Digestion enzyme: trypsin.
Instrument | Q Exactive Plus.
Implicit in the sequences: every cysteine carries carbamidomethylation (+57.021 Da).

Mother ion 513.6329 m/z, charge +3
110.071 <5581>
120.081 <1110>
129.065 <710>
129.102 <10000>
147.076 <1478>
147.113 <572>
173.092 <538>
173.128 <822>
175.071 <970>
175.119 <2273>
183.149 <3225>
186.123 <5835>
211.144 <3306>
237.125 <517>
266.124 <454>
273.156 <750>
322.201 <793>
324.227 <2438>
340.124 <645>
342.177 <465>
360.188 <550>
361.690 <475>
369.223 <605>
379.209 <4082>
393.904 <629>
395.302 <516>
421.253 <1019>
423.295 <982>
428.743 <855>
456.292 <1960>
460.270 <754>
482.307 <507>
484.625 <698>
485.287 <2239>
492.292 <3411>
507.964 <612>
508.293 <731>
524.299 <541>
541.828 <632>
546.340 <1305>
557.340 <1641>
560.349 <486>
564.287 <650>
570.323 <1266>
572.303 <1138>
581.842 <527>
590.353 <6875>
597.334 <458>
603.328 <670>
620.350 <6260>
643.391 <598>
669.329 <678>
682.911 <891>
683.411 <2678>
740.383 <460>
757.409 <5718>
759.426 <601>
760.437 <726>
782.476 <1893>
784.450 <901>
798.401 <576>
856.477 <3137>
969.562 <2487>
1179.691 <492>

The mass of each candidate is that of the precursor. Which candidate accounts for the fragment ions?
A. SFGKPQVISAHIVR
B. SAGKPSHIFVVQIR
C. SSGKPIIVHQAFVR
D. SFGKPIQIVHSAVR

Choice C, SSGKPIIVHQAFVR.

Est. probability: 99%
Ion assignments:
590.353,y10++
620.350,y5
186.123,internal-GK
757.409,y6
110.071,H immonium
379.209,y6++
492.292,y4
211.144,internal-PI
183.149,internal-PI-CO
856.477,y7
683.411,b7
969.562,y8
324.227,internal-PII
175.119,y1
485.287,y8++
782.476,b8
147.076,a2
570.323,b6
120.081,F immonium
421.253,y3
423.295,internal-PIIV
175.071,b2
682.911,y12++
428.743,y7++
460.270,b9++
273.156,internal-SGK
603.328,y5-NH3
541.828,y9++
360.188,b4
524.299,b10++
581.842,y10-NH3++
1179.691,y10
342.177,b4-H2O
740.383,y6-NH3
266.124,internal-HQ